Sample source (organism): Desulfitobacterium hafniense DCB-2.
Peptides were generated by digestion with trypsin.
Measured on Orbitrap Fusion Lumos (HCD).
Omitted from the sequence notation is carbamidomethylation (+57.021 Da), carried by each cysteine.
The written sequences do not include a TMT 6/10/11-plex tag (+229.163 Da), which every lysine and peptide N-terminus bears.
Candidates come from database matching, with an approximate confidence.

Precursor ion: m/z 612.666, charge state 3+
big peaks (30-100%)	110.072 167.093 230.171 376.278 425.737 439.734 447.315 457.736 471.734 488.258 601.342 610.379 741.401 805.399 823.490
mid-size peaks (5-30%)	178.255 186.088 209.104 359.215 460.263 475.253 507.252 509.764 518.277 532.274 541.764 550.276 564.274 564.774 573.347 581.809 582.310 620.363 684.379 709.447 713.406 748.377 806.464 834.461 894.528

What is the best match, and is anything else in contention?
1. EELM(+15.99)GHANVYAK (prob. 99%)

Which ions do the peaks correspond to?
110.072 imm(H) | 186.088 internal AN | 209.104 internal HA | 230.171 whole tag | 359.215 b1 | 376.278 y1 | 447.315 y2 | 460.263 a2 | 471.734 b6^2 | 488.258 b2 | 507.252 b7^2 | 564.274 b8^2 | 564.774 b8^2 M+1 | 573.347 a3 | 601.342 b3 | 610.379 y3 | 684.379 b4-CH4SO | 709.447 y4 | 741.401 b5-CH4SO | 748.377 b4 | 805.399 b5 | 806.464 y5-NH3 | 823.490 y5 | 894.528 y6

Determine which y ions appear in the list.
y1, y2, y3, y4, y5 and y6.

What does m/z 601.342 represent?
The ion at m/z 601.342 is b3, corresponding to the first 3 residues (EEL), charge 1+.

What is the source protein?
Cupin 2 conserved barrel domain protein (Dhaf_0788, B8FWW6), residues 29 to 40.

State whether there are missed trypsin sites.
None were missed.